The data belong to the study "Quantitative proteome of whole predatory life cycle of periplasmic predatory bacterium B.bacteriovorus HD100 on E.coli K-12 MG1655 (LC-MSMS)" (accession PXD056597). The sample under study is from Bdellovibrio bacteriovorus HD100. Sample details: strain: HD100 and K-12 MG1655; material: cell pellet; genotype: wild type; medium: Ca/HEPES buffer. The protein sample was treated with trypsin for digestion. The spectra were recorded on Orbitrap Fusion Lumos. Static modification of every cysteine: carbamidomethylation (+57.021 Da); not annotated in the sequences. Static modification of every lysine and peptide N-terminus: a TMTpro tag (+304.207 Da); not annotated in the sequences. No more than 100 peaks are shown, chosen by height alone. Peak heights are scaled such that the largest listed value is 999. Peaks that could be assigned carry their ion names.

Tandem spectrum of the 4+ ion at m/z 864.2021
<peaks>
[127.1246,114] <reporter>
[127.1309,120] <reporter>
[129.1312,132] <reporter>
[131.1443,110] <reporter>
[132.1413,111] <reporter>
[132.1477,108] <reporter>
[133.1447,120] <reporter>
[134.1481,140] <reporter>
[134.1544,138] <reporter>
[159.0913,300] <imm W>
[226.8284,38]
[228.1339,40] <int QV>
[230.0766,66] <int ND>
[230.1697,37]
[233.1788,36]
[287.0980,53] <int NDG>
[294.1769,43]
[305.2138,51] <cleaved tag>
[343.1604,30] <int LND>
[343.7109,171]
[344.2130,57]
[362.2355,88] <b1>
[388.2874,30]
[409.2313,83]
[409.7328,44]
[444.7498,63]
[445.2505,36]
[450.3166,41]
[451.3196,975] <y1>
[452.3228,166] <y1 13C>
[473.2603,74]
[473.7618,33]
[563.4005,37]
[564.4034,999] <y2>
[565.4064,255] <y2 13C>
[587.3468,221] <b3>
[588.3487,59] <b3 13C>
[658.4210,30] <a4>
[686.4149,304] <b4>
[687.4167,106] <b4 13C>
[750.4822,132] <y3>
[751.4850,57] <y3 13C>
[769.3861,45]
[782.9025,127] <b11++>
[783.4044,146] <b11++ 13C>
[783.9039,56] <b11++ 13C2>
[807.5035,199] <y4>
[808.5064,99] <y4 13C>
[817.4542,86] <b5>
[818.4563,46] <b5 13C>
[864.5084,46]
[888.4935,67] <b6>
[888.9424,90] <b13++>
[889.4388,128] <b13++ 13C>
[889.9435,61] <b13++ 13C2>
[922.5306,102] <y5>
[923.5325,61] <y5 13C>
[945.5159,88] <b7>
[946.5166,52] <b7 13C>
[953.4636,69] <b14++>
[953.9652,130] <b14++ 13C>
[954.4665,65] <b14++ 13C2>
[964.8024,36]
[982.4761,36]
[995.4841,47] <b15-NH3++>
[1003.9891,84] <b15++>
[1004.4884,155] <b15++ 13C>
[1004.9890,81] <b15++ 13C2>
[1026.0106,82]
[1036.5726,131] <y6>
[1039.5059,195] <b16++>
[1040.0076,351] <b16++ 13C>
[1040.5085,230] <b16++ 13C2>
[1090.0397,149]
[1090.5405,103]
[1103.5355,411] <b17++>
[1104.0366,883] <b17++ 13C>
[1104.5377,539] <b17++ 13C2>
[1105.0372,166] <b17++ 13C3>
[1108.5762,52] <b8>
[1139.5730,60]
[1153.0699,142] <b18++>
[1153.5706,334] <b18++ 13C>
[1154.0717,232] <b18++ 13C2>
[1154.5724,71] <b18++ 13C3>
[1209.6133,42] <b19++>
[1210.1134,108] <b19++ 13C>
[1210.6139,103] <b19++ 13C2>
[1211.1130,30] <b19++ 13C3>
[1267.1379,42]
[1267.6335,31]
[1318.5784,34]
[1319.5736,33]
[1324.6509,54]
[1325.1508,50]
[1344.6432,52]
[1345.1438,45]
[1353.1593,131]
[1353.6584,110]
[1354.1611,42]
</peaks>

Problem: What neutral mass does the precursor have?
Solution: It is 3452.779 Da, since (m/z − 1.00728) × 4 gives that value.

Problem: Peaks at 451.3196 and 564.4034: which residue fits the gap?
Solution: Measured gap 113.0838 versus residue mass 113.0841: a match to leucine or isoleucine (L/I).

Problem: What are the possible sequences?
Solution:
1. GPQVMAGYWNRPDETAQVLNDGWLK: 0.99